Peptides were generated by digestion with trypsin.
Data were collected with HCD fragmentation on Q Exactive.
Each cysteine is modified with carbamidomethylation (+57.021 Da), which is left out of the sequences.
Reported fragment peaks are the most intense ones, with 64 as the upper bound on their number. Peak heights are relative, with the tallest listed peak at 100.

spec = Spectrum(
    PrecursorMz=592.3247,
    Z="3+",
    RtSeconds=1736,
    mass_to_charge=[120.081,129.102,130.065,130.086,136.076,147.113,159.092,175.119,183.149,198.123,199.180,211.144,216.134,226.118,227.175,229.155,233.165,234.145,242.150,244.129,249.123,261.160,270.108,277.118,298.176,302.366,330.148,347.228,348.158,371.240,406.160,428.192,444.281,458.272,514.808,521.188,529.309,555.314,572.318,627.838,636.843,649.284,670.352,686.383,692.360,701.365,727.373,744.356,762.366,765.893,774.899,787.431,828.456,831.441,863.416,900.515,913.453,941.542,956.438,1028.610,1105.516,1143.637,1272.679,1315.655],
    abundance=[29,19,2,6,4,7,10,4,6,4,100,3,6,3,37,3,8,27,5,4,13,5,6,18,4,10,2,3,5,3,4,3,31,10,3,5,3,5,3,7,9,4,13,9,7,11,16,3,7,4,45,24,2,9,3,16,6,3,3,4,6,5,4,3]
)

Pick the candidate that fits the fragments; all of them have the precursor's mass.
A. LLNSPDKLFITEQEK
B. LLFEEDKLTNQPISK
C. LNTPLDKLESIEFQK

Option: B; peptide: LLFEEDKLTNQPISK. For the b and y ions, the match counts are 5 for A, 17 for B and 2 for C.

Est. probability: 99%
Interpreted peaks: 120.081 = Imm-F, 129.102 = y1-H2O, 130.086 = y1-NH3, 147.113 = y1, 183.149 = int. PI-CO, 198.123 = int. QP-CO, 199.180 = a2, 211.144 = int. PI, 216.134 = y2-H2O, 226.118 = int. QP, 227.175 = b2, 233.165 = int. LF-CO, 234.145 = y2, 244.129 = int. DK, 249.123 = int. FE-CO, 261.160 = int. LF, 277.118 = int. FE, 298.176 = int. PIS, 347.228 = y3, 406.160 = int. FEE, 444.281 = y4, 514.808 = y9(2+), 521.188 = int. FEED, 555.314 = y5-NH3, 572.318 = y10(2+), 627.838 = y11-H2O(2+), 636.843 = y11(2+), 686.383 = y6, 692.360 = y12-H2O(2+), 701.365 = y12(2+), 765.893 = y13-H2O(2+), 774.899 = y13(2+), 787.431 = y7, 831.441 = y14(2+), 900.515 = y8, 1028.610 = y9, 1143.637 = y10, 1272.679 = y11